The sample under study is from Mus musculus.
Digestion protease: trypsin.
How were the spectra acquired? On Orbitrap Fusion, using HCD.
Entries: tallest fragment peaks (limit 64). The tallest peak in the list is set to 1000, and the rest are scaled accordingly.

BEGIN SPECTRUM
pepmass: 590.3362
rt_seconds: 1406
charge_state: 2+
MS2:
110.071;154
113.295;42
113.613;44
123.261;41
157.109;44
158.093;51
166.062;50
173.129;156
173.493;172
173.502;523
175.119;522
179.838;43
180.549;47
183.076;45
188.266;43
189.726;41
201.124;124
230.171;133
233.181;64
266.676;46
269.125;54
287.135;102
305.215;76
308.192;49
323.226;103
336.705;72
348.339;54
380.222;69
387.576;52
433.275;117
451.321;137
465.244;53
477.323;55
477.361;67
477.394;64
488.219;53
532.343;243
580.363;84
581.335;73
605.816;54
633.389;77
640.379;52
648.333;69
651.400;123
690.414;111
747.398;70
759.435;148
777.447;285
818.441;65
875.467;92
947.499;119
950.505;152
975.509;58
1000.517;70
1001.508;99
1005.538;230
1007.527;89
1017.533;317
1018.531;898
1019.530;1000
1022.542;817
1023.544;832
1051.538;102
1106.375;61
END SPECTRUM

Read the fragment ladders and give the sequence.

Neutral mass 1178.658 Da (precursor m/z 590.3362, 2+).

The y ladder begins at 19.018 (water plus a proton) and is read from the C-terminus:
y1 175.119: +156.101 = R
y? 648.333: +473.214 = a stretch that the mass alone does not identify
y? 747.398: +99.065 = V
y? 818.441: +71.043 = A
From the last y ion up to MH+: 361.22 = G with the terminal +304.21

Stepping through the b ions from the N-terminus, beginning from a proton (1.007):
b? 433.275: +432.268 = a gap that could be Q, or A + G, after taking off the terminal +304.21
b? 532.343: +99.068 = V
b? 633.389: +101.046 = T
b? 690.414: +57.025 = G
b? 777.447: +87.033 = S
From: last b ion; to: whole peptide (MH+ - H2O); difference: 384.21 = a stretch that the mass alone does not identify

b 777.447 plus y 175.119 differs from the neutral mass plus two protons by 228.11 = a gap that could be D + L/I, or E + V, or M + P

The steps fix (tmtpro)-GAVTGS[gap 228.11]R, where a mass stands for residues that they leave open.

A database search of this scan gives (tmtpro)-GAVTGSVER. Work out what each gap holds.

VE accounts for the 228.11 gap (calc. 228.111).
Its calculated mass is 1178.658 Da, and the precursor gives 1178.658.

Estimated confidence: firm, 99%
Peak assignments: y1-H2O = 157.109, y1-NH3 = 158.093, y1 = 175.119, y2-NH3 = 287.135, intact tag = 305.215, b2 = 433.275, b3 = 532.343, p-H2O++ = 581.335, b4 = 633.389, y6 = 648.333, b5 = 690.414, y7 = 747.398, b6-H2O = 759.435, b6 = 777.447, y8 = 818.441